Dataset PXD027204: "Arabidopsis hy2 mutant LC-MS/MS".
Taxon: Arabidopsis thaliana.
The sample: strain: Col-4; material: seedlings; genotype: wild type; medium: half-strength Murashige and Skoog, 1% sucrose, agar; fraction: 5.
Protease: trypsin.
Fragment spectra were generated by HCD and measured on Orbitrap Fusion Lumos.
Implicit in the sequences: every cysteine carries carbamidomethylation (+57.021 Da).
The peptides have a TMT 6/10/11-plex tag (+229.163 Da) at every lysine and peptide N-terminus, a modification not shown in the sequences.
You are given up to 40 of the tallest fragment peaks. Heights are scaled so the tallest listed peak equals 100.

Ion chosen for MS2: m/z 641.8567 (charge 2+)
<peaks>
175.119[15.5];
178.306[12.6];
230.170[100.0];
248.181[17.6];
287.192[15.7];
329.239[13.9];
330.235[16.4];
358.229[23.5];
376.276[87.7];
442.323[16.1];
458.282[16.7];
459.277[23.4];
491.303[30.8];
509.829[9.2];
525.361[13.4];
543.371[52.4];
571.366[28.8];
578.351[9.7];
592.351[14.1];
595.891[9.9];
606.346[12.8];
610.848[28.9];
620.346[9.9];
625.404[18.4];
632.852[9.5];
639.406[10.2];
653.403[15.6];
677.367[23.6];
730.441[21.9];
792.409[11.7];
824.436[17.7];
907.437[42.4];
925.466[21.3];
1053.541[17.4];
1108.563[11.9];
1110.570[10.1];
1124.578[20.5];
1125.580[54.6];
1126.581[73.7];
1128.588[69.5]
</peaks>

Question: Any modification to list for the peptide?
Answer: No.

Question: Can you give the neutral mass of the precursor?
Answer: The calculation (m/z − 1.00728) × 2 returns 1281.699 Da.

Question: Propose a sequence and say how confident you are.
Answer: GATFGEDK
Chance of being right: 0.99
Other contenders: n/a

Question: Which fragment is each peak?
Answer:
- 230.170: cleaved tag
- 287.192: b1
- 330.235: a2
- 358.229: b2
- 376.276: y1
- 459.277: b3
- 491.303: y2
- 578.351: a4
- 606.346: b4
- 620.346: y3
- 632.852: p-H2O++
- 677.367: y4
- 792.409: b6
- 824.436: y5
- 907.437: b7

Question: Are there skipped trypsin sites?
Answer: The peptide contains none.